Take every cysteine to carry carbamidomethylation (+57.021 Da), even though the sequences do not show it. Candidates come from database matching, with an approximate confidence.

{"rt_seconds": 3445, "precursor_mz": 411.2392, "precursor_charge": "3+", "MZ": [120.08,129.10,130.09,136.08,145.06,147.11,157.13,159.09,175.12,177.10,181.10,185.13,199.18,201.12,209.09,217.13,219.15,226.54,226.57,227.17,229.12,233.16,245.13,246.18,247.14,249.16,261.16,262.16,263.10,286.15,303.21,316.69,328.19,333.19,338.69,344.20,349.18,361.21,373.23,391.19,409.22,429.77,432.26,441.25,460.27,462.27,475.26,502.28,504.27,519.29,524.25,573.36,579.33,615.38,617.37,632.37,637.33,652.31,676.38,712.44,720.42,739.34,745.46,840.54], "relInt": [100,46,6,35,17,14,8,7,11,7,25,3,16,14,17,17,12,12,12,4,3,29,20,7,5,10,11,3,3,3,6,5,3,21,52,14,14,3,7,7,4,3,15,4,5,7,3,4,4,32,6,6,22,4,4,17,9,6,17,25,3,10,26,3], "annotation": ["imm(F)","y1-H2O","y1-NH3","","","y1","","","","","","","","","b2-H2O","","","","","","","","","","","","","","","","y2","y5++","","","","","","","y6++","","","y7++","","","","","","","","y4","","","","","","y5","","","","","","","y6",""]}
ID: EPFILITDRK (0.99)
Modifications: none; Formula: C57H94N14O16; Mass error: -1.2 ppm; Share of listed intensity explained: 33%; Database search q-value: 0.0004; From protein: Chaperonin GroEL (groL, A0ABX5QTC8); Position in protein: 215-224; Neutral mass: 1230.696 Da; Order taken from the database: E1-F3, T7-D8

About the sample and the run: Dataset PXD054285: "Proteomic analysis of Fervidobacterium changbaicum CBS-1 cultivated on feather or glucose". This sample is of Fervidobacterium changbaicum origin. Sample conditions: strain: CBS-1; genome: CP026721. The peptides come from proteins digested with trypsin. The instrument used was Orbitrap Exploris 480.